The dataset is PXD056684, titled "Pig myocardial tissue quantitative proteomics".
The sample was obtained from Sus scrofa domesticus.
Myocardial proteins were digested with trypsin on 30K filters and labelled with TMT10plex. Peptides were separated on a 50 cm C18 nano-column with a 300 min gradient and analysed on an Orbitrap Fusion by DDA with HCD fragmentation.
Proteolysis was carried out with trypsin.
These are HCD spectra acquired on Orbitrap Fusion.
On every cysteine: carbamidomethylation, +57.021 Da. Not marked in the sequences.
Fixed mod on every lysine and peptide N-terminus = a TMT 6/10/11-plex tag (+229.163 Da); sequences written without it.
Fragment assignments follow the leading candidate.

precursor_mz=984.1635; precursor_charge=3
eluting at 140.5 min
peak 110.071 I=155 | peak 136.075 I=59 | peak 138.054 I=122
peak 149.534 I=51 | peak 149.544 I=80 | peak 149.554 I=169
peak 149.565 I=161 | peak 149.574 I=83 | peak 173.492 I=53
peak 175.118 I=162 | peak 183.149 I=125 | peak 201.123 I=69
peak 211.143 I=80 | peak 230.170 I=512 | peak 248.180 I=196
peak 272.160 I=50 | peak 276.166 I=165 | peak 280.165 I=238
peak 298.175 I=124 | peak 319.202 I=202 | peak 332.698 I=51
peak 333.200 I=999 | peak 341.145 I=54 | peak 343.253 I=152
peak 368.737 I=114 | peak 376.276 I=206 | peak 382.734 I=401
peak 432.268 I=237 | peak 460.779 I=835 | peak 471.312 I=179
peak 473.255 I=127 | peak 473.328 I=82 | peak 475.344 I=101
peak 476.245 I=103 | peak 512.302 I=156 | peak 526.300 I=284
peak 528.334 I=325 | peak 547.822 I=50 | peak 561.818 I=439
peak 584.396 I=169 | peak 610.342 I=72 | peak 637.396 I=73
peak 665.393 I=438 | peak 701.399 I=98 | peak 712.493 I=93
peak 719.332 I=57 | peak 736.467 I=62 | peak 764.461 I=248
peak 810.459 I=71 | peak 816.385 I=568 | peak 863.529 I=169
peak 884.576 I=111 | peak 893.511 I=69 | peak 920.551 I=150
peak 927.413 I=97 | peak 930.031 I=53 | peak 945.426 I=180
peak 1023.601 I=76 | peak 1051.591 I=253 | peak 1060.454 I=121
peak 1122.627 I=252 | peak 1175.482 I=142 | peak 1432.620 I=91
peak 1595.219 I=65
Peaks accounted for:
333.200: b4^2
460.779: b7^2
816.385: y8
230.170: cleaved tag
561.818: b9^2
665.393: b4
382.734: b5^2
528.334: b3
526.300: b8^2
1051.591: b8
1122.627: b9
764.461: b5
280.165: internal PLS-H2O
432.268: b6^2
945.426: y9
863.529: b6
276.166: y2
175.118: y1
110.071: Imm-H
343.253: b1
920.551: b7
1175.482: y11
183.149: internal PL-CO
298.175: internal PLS
1060.454: y10
476.245: y4
701.399: b12-H2O^2
927.413: y9-H2O
1432.620: y14
211.143: internal PL
1023.601: a8
637.396: a4
610.342: b10^2
201.123: internal LS
736.467: a5
719.332: y7
341.145: internal EPGG
Rank 1: LGQHVVGMAPLSVGSLDDEPGGEAETR [secure, 98%]
Monoisotopic mass: 2949.4705 Da | Share of listed intensity explained: 75% | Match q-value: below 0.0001 | Taxon: Sus scrofa | Order not shown by the fragments: G2-Q3, L11-V13, G14-L16, G21-E23, A24-E25